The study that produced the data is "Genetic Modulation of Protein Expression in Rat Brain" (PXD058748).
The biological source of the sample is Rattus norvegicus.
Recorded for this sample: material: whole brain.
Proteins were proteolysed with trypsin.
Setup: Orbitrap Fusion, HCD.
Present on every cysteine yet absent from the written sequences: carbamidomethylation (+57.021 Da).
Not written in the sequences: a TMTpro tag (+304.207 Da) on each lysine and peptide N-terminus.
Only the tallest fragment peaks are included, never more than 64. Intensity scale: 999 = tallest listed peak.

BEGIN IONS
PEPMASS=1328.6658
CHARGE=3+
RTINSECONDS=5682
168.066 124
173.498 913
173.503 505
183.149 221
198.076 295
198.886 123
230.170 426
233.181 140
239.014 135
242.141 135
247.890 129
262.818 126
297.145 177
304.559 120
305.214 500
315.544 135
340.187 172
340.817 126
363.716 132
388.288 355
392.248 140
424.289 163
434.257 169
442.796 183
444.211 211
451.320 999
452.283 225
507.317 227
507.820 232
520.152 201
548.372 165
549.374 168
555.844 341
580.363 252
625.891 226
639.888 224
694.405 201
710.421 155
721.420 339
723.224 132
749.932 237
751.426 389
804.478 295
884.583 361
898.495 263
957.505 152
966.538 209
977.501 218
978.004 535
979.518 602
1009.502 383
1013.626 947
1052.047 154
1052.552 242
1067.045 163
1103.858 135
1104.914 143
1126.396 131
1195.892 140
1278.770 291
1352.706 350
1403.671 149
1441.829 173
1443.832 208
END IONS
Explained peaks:
- 451.320: y1
- 580.363: y2
- 694.405: y3
- 751.426: y4
- 898.495: y5
- 1352.706: y9
- 452.283: b1
- 884.583: b2
- 442.796: b2^2+
- 1013.626: b3
- 507.317: b3^2+
- 555.844: b4^2+
- 1278.770: b6
- 639.888: b6^2+
- 1441.829: b7
- 721.420: b7^2+
- 749.932: b8^2+
- 1009.502: b12^2+
- 424.289: a1
- 340.187: int PLE
- 520.152: int PM(ox)CD
- 305.214: tag ion
- 507.820: b3^2+ isotope
Peptide candidates:
1. FKEPPAYGPM(ox)CDILWSDPLEDFGNEK (99%)
Calculated monoisotopic mass: 3982.9943 Da
Mass error: -4.7 ppm
Intensity explained: 46%
Bond coverage: 14 of 25
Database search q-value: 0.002
Source protein: Protein phosphatase 3 catalytic subunit alpha (Ppp3ca, P63329)
Residues: 218-243
Observed mass: 3982.976 Da